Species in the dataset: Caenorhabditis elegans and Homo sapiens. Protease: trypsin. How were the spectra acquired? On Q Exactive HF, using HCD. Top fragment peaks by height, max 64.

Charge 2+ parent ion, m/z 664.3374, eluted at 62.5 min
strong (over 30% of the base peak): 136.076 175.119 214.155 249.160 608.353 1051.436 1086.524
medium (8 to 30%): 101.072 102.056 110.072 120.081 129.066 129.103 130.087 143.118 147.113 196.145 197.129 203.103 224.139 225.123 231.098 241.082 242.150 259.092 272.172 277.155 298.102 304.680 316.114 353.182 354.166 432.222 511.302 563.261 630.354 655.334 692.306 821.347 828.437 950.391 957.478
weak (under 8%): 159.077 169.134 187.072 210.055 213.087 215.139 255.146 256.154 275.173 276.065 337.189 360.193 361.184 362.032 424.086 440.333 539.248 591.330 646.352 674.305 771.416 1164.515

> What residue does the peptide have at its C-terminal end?
That is arginine (R).

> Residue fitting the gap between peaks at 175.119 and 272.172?
The spacing comes out at 97.053. That corresponds to proline (P), residue mass 97.053.

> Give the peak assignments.
175.119,y1 +R
272.172,y2 +P
511.302,y5 +PAA
608.353,y6 +P
304.680,y6^2
771.416,y7 +Y
828.437,y8 +G
957.478,y9 +E
1086.524,y10 +E
242.150,b2 +QI
255.146,y2-NH3
591.330,y6-NH3
224.139,b2-H2O
225.123,b2-NH3
353.182,b3-H2O
354.166,b3-NH3
539.248,b5-H2O
101.072,a1
214.155,a2
655.334,precursor-H2O^2
159.077,internal EG-CO
187.072,internal EG
231.098,internal EE-CO
241.082,internal EE-H2O
259.092,internal EE
298.102,internal EEG-H2O
316.114,internal EEG
337.189,internal PPAA
102.056,imm E
136.076,imm Y

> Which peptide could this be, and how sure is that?
QIEEGYPPAAPR
Confidence in the match: secure